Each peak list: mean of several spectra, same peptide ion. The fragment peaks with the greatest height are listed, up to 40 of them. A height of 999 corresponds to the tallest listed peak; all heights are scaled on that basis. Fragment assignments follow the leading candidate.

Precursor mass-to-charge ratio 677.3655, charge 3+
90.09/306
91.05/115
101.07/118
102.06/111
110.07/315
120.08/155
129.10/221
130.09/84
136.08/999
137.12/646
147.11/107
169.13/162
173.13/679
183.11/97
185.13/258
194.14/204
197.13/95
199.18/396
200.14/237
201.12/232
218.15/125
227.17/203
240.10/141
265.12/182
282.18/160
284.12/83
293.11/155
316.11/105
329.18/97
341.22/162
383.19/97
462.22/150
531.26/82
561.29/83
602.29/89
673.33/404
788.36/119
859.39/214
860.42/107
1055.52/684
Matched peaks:
- 1055.52: y10
- 673.33: y6
- 199.18: a2
- 185.13: y1
- 859.39: y8
- 227.17: b2
- 341.22: b3
- 788.36: y7
- 101.07: imm. Q
- 102.06: imm. E
- 383.19: int. PVAD
- 602.29: y5
- 531.26: y4
Likeliest peptide: LLNLEQAGK[Label:13C(6)15N(2)]PVADAASMQR[Label:13C(6)15N(4)], secure, 99%
Chemical formula: C73[13C]12H146N20[15N]6O28S
Intensity explained: 33%

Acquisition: Sample source (organism): Escherichia coli. Fragmentation was carried out by HCD.